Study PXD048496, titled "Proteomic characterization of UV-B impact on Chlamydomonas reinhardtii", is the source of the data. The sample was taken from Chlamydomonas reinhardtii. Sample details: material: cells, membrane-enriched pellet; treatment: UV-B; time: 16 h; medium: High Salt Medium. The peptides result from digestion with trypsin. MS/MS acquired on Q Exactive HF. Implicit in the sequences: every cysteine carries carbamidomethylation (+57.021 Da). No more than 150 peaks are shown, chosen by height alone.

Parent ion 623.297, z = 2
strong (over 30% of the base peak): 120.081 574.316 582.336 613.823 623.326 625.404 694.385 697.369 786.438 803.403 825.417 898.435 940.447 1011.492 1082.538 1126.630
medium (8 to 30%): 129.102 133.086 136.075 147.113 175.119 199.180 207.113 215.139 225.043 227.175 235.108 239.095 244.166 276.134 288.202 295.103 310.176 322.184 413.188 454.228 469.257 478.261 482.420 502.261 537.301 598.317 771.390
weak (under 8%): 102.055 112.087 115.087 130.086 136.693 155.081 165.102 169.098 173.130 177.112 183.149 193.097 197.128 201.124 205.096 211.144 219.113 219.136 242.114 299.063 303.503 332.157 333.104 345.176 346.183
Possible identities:
1) YAADQDLFFR (99%)
PTMs: none
Intensity explained: 34%
Backbone bonds with an ion: 9 of 9
Protein match: L-ascorbate peroxidase (CHLRE_06g285150v5, A0A2K3DPX4)
Residues: 310-319
Fragment assignments:
ion	m/z
y1	175.119
y2	322.184
y3	469.257
y4	582.336
y5	697.369
y6	825.417
y7	940.447
y8	1011.492
y9	1082.538
b2	235.108
a2	207.113
imm. R-NH3	112.087
imm. F	120.081
imm. Y	136.075